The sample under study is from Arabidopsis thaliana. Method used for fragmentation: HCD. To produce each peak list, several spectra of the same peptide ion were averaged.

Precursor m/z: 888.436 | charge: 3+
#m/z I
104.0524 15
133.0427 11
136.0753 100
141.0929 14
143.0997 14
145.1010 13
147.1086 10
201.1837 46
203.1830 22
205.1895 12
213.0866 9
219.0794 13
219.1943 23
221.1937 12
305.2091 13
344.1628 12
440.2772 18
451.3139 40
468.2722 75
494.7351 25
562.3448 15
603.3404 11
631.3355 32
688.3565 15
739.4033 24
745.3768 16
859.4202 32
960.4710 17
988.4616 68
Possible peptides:
1. (itraq8)-YYGGNEYIDMAETLC(cam)QK(itraq8) 99%
PTMs: an iTRAQ 8-plex tag on the N-terminus, carbamidomethylation on C15 and an iTRAQ 8-plex tag on K17
Elemental formula: C103[13C]14H179N27[15N]2O37S2
Calculated mass: 2662.2868 Da
Intensity explained: 69%
Cleavages seen: 8 of 16
Order not shown by the fragments: Y7-L14, C15-Q16
Annotation:
104.0524: imm M
133.0427: imm C(cam)
136.0753: imm Y
305.2091: tag ion
440.2772: a1
451.3139: y1
468.2722: b1
562.3448: y2-17
603.3404: a2
631.3355: b2
688.3565: b3
739.4033: y3
745.3768: b4
859.4202: b5
960.4710: a6
988.4616: b6